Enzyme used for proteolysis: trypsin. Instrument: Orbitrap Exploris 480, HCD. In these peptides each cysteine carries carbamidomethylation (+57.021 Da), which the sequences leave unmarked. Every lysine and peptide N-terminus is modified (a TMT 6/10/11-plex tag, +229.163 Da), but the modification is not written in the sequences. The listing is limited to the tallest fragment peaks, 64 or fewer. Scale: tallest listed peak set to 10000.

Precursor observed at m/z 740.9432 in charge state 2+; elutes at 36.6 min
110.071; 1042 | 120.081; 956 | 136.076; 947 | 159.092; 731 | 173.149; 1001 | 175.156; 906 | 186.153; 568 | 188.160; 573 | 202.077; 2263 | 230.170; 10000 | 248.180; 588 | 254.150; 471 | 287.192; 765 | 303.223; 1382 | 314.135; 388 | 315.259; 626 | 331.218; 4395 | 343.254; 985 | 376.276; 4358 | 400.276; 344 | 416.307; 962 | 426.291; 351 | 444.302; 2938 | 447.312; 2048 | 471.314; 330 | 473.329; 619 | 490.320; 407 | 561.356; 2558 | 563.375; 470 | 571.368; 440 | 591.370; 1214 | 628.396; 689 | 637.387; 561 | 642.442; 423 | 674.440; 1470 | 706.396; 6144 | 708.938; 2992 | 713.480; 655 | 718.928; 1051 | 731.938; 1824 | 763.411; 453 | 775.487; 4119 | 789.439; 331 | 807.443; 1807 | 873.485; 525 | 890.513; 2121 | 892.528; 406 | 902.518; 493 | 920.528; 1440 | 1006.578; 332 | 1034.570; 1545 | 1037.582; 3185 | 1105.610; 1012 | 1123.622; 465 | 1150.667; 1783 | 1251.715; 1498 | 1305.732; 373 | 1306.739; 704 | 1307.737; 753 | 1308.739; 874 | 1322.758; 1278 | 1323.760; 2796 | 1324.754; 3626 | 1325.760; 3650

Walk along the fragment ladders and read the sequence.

Since the precursor at m/z 740.9432 has charge 2+, its neutral mass is 1479.872 Da.

y ions read from the C-terminal end; the starting point is water plus a proton (19.018):
y1 376.276: +357.258 = K(+229.16)
y2 447.312: +71.036 = A
y3 561.356: +114.044 = N
y4 674.440: +113.084 = L/I
y5 775.487: +101.047 = T
y6 890.513: +115.026 = D
y7 1037.582: +147.069 = F
y8 1150.667: +113.085 = L/I
The last y ion falls 330.21 short of MH+, which corresponds to T with the terminal +229.16

Stepping through the b ions from the N-terminus, beginning from a proton (1.007):
b1 331.218: +330.211 = T with the terminal +229.16
b2 444.302: +113.084 = L/I
b3 591.370: +147.068 = F
b4 706.396: +115.026 = D
b5 807.443: +101.047 = T
b6 920.528: +113.085 = L/I
b7 1034.570: +114.042 = N
b8 1105.610: +71.040 = A
Delta mass, final b ion to full peptide (MH+ minus water): 357.26 = K(+229.16)

TIFDTLNAK, calculated mass 1479.870 Da, is the peptide that was matched. The ladders do not distinguish L from I.

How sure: 0.99
Fragment assignments:
  120.081 F immonium
  230.170 whole tag
  303.223 a1
  331.218 b1
  376.276 y1
  416.307 a2
  426.291 b2-18
  444.302 b2
  447.312 y2
  561.356 y3
  563.375 a3
  591.370 b3
  674.440 y4
  706.396 b4
  731.938 precursor-18(2+)
  775.487 y5
  789.439 b5-18
  807.443 b5
  873.485 y6-17
  890.513 y6
  892.528 a6
  902.518 b6-18
  920.528 b6
  1006.578 a7
  1034.570 b7
  1037.582 y7
  1105.610 b8
  1150.667 y8